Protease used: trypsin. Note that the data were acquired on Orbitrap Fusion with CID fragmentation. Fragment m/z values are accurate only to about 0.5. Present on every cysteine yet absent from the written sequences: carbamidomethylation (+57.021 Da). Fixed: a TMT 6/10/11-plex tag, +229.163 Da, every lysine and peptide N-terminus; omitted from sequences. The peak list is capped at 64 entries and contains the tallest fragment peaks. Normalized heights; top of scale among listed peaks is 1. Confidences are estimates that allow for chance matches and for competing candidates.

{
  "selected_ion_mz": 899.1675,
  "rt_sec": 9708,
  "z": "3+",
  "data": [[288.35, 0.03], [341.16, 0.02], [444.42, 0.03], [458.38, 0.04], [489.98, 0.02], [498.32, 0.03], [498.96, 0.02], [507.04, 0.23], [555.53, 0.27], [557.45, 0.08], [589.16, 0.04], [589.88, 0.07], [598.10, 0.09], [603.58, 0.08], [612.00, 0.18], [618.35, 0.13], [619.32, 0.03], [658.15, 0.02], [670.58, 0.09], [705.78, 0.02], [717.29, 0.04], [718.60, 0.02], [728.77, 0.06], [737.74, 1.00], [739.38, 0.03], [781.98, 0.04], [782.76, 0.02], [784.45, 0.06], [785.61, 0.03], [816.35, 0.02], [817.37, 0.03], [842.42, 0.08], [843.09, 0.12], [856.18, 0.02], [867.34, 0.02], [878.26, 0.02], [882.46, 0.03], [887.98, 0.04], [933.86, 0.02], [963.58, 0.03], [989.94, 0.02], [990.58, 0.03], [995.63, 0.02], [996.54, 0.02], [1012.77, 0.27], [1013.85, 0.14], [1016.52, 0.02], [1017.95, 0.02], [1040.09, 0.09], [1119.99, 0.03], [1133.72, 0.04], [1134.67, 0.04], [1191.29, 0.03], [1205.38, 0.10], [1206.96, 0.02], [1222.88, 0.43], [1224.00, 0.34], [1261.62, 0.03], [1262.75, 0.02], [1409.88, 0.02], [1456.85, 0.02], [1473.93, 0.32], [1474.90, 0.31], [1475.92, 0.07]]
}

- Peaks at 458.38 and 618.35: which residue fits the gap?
  With a residue mass of 160.03, cysteine (C) with carbamidomethylation matches the gap of 159.97.

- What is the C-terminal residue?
  R = arginine.

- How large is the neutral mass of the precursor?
  In daltons, 2694.481, from (m/z − 1.00728) × 3.

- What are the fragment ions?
  y2+ = 288.35 | b2+ = 444.42 | y4+ = 458.38 | b7++ = 507.04 | b8++ = 555.53 | b3+ = 557.45 | b9++ = 612.00 | y5+ = 618.35 | y5+ M+1 = 619.32 | b4+ = 670.58 | y13++ = 737.74 | b12++ = 781.98 | b5+ = 784.45 | b5+ M+1 = 785.61 | y15++ = 842.42 | b14++ = 867.34 | y8+ = 963.58 | b7-NH3+ = 995.63 | b7+ = 1012.77 | b18++ = 1119.99 | y10+ = 1133.72 | b9+ = 1222.88 | b9+ M+1 = 1224.00 | y13-NH3+ = 1456.85 | y13+ = 1473.93 | y13+ M+1 = 1474.90

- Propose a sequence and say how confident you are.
  TLLLNNNPIPNEGIM[+15.9949]VVCGLLR 99%